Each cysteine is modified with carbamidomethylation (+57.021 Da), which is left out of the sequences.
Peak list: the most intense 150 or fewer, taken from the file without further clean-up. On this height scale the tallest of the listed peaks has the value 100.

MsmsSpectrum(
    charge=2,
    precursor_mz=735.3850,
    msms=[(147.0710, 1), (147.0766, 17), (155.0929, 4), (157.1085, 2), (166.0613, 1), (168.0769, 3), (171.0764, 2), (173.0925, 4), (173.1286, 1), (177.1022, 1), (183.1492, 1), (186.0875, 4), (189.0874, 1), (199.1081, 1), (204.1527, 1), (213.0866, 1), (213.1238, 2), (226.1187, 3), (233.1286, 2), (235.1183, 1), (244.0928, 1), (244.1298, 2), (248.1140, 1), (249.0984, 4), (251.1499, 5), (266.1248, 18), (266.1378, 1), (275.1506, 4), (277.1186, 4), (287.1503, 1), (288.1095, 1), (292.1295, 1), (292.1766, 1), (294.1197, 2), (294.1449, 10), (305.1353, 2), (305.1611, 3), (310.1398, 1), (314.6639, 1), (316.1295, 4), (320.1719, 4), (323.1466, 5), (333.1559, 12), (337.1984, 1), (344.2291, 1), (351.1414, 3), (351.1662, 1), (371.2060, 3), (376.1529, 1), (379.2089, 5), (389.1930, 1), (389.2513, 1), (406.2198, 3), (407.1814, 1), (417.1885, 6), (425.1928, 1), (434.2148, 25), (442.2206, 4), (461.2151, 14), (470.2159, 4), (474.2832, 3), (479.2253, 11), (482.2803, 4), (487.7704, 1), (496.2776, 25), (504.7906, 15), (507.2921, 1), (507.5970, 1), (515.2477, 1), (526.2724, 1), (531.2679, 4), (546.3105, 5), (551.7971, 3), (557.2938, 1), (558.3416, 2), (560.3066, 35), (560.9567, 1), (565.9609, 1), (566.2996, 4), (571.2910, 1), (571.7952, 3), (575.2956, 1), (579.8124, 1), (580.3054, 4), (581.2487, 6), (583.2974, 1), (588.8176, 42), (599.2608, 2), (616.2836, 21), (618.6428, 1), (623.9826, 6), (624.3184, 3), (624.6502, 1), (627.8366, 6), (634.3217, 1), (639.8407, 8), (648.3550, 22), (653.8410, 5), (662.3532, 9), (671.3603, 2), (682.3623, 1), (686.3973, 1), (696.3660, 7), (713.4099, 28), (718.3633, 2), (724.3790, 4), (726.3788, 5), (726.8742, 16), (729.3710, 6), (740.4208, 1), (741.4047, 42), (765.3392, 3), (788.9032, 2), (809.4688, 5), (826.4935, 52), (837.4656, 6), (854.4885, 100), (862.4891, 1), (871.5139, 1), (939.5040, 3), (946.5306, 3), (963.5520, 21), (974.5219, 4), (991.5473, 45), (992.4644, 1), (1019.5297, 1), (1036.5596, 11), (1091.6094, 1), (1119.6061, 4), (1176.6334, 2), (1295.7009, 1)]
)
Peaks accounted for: {"147.08": "y1", "294.14": "y2", "351.17": "y3", "479.23": "y4", "616.28": "y5", "729.37": "y6", "939.50": "y8", "1036.56": "y9", "320.17": "b2", "434.21": "b3", "531.27": "b4", "741.40": "b6", "371.21": "b6 2+", "854.49": "b7", "991.55": "b8", "496.28": "b8 2+", "1119.61": "b9", "560.31": "b9 2+", "1176.63": "b10", "588.82": "b10 2+", "662.35": "b11 2+", "277.12": "y2-NH3", "333.16": "y3-H2O", "461.22": "y4-H2O", "599.26": "y5-NH3", "1019.53": "y9-NH3", "417.19": "b3-NH3", "724.38": "b6-NH3", "837.47": "b7-NH3", "974.52": "b8-NH3", "551.80": "b9-NH3 2+", "579.81": "b10-H2O 2+", "580.31": "b10-NH3 2+", "653.84": "b11-NH3 2+", "292.18": "a2", "406.22": "a3", "713.41": "a6", "826.49": "a7", "963.55": "a8", "1091.61": "a9", "726.38": "parent-H2O 2+", "726.87": "parent-NH3 2+", "186.09": "int. QG", "251.15": "int. IH", "266.12": "int. HQ", "323.15": "int. HQG", "379.21": "int. IHQ", "470.22": "int. HQGF", "558.34": "int. PPIIH", "686.40": "int. PPIIHQ"}
Peptide candidates:
1. RYNPPIIHQGFQ (99%)
Modified residues: none; Molecular formula: C68H100N20O17; Mass error: -1.4 ppm; Cleavages seen: 9 of 11; From protein: C-C motif chemokine 6 (Ccl6, P27784); Organism: Mus musculus; Neutral mass: 1468.755 Da; Order not fixed by the main ion series: R1-Y2, P5-I6

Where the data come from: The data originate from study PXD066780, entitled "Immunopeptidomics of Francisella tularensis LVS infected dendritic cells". The study identifies MHC class II peptides from Francisella tularensis presented by mouse bone marrow-derived dendritic cells infected with the LVS strain or its dsbA deletion mutant, with lipopolysaccharide-stimulated uninfected cells as controls. It also compares the proteomes of in vitro cultured LVS and LVS dsbA mutant bacteria by label-free quantitation. Digestion: none; peptides measured without protease treatment. Source instrument: Q Exactive.